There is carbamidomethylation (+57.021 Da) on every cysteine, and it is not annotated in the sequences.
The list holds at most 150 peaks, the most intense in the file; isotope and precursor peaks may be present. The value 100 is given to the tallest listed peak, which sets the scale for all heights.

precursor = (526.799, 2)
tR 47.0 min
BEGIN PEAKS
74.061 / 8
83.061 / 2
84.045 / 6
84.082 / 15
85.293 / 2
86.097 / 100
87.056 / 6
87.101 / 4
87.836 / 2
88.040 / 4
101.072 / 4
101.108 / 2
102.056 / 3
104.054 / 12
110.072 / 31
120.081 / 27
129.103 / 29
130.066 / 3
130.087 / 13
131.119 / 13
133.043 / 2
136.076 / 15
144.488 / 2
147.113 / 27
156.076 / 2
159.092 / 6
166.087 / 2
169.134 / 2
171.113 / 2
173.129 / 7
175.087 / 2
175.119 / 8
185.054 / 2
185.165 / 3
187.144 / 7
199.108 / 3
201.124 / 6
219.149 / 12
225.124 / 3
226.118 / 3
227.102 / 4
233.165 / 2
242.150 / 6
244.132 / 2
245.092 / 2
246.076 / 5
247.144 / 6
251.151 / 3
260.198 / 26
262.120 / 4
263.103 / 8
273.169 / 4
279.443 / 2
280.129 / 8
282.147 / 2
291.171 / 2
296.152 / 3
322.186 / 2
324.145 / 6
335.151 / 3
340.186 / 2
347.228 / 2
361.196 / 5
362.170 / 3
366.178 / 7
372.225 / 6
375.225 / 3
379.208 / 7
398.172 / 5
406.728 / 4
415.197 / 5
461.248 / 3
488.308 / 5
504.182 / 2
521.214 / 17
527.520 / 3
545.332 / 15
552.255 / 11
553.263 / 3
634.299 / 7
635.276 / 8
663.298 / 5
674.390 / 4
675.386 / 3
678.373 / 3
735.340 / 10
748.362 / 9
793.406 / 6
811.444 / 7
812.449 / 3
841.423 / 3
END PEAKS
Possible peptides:
- LQHWLDLK	near certain
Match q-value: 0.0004 | Measured neutral mass: 1051.583 Da
Peak assignments:
84.045: immonium Q-17
84.082: immonium K-17
86.097: immonium L/I
87.101: immonium L/I iso1
88.040: immonium D
101.072: immonium Q
101.108: immonium K
110.072: immonium H
129.103: y1-18
130.087: y1-17
147.113: y1
159.092: immonium W
225.124: b2-17
242.150: b2
260.198: y2
361.196: b3-18
375.225: y3
379.208: b3
415.197: int(WLD)
461.248: y7-18^2
488.308: y4
552.255: int(HWLD)
553.263: int(HWLD) iso1
674.390: y5
678.373: b5
793.406: b6
811.444: y6
812.449: y6 iso1

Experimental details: The enzyme used for digestion was trypsin. Fragmentation mode: HCD.